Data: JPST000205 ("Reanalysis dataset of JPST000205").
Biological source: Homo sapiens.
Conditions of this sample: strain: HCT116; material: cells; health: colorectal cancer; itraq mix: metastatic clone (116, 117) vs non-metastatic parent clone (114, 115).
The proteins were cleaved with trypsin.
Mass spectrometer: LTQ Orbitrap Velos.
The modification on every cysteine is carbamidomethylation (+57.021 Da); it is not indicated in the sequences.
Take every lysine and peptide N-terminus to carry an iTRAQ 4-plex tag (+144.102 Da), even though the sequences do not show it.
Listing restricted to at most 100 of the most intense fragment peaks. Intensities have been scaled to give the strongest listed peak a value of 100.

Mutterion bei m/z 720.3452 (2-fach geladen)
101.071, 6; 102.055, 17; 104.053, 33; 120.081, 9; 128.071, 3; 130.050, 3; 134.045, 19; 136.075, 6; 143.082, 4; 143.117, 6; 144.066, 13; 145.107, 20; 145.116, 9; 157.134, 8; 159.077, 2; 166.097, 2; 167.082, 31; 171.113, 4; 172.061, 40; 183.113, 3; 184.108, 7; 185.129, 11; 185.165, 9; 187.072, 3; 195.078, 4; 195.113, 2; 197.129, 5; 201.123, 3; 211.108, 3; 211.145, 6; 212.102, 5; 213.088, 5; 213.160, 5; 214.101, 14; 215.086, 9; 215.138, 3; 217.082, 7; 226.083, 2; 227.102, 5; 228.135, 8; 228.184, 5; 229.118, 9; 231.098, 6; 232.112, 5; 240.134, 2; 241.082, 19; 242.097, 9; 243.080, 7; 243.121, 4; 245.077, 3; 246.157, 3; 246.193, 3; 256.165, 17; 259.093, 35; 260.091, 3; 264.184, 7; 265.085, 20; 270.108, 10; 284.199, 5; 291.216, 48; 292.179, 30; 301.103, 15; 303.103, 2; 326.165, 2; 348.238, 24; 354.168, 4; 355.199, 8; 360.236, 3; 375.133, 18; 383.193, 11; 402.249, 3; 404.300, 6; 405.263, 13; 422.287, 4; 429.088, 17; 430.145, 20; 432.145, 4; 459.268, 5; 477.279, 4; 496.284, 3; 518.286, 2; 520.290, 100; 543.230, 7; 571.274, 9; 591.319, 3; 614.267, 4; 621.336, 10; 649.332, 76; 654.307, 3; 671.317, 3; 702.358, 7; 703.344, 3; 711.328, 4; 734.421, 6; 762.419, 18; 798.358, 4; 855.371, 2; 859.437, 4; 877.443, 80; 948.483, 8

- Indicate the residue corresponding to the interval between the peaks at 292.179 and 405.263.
  Spacing 113.084 -> leucine or isoleucine (L/I), residue mass 113.084.

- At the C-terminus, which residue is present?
  It is aspartate (D).

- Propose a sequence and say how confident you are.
  FLDELDAVQMD (99%)

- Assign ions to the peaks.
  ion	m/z
imm(Q)	101.071
imm(E)	102.055
imm(M)	104.053
imm(F)	120.081
y1+	134.045
a1+	264.184
y2+	265.085
b1+	292.179
y3-H2O+	375.133
b2+	405.263
b3+	520.290
a4+	621.336
b4+	649.332
a5+	734.421
b5+	762.419
b6-H2O+	859.437
b6+	877.443
b7+	948.483

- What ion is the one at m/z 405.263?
  The ion observed at m/z 405.263 is b2+. It represents the first 2 residues (FL), charge 1+.

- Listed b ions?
  b1, b2, b3, b4, b5, b6 and b7.

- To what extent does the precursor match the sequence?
  -0.9 ppm, based on a calculated m/z of 720.3459.

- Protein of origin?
  DNA-directed RNA polymerases I and III subunit RPAC1 (POLR1C, O15160), residues 336 to 346.